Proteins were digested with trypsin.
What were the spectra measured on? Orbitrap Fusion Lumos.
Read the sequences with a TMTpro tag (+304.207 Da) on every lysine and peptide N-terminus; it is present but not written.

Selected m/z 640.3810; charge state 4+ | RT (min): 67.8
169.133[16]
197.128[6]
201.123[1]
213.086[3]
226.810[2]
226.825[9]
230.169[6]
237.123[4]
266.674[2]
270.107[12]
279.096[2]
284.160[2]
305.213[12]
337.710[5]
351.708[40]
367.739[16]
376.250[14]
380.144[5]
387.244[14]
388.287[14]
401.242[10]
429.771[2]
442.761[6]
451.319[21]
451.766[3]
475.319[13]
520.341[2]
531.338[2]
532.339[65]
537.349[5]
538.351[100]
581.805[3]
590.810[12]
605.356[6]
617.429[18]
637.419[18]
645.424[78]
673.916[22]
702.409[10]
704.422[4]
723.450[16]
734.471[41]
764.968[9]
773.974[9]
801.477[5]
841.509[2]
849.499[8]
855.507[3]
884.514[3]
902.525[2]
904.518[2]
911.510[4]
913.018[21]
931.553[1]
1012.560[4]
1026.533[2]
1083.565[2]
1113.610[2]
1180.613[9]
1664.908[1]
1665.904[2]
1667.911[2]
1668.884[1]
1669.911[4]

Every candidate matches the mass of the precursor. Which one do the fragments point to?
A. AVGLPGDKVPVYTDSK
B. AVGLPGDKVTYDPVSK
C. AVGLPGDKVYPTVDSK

Candidate B.

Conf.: confident, 99%
Peak assignments:
mz,ion
169.133,internal PV-28
197.128,internal PV
201.123,internal VT
213.086,internal DP
270.107,internal PGD
279.096,internal YD
284.160,internal PVS
305.213,cleaved tag
367.739,y4^2+
376.250,b1
380.144,internal TYD
451.319,y1
475.319,b2
520.341,y2-18
532.339,b3
538.351,y2
605.356,internal GDK
617.429,a4
637.419,y3
645.424,b4
673.916,b8^2+
702.409,internal PGDK
704.422,internal GDKV
723.450,b9^2+
734.471,y4
764.968,b10-18^2+
773.974,b10^2+
801.477,internal PGDKV
849.499,y5
855.507,b11^2+
902.525,internal PGDKVT
913.018,b12^2+
1012.560,y6
1113.610,y7